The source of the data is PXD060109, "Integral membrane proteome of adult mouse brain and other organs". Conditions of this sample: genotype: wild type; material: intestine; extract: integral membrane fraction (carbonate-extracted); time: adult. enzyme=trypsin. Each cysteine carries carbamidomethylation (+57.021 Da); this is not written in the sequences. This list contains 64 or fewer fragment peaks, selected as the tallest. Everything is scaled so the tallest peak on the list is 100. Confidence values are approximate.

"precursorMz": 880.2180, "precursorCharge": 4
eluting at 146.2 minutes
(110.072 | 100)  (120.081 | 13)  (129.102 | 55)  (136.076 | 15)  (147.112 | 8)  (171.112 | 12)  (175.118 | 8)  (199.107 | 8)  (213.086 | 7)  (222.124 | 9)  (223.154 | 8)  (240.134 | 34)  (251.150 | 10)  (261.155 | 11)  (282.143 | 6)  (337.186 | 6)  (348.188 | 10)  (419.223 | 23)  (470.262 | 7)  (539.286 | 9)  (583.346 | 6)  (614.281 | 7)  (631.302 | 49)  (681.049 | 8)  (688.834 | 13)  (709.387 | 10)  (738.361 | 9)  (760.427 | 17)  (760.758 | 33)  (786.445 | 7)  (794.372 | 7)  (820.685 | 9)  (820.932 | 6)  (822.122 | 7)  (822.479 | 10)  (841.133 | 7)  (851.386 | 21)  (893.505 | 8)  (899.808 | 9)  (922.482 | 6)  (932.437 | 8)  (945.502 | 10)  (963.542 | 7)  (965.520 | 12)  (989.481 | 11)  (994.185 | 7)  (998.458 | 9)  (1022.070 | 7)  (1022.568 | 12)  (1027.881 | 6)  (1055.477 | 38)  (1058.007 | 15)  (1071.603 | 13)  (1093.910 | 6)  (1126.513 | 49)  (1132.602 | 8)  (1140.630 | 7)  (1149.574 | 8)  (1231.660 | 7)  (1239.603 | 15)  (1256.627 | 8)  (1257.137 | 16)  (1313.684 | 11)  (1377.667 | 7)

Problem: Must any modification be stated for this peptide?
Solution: Yes: cyclisation to pyroglutamate on the N-terminus.

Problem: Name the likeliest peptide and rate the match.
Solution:
1. (pyro)-QKPTTGLLAITLALHLCDLVHIAGFGYPDASNK (prob. 99%)

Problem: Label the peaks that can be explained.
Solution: 110.072 = immonium H; 120.081 = immonium F; 129.102 = y1-H2O; 136.076 = immonium Y; 147.112 = y1; 171.112 = GL internal; 199.107 = PT internal; 213.086 = PD internal; 222.124 = b2-H2O; 223.154 = LH-CO internal; 240.134 = b2; 251.150 = LH internal; 261.155 = y2; 337.186 = b3; 348.188 = y3; 419.223 = y4; 470.262 = PTTGL internal; 539.286 = b5; 583.346 = PTTGLL internal; 614.281 = y6-NH3; 631.302 = y6; 688.834 = y13^2; 709.387 = b7; 738.361 = y14^2; 760.427 = b21^3; 760.758 = b21^3+i; 794.372 = y7; 822.479 = b8; 851.386 = y8; 893.505 = b9; 932.437 = y17^2; 965.520 = b18^2; 998.458 = y9; 1022.070 = b19^2; 1022.568 = b19^2+i; 1055.477 = y10; 1071.603 = b20^2; 1126.513 = y11; 1149.574 = y21^2; 1239.603 = y12; 1256.627 = y23^2; 1257.137 = y23^2+i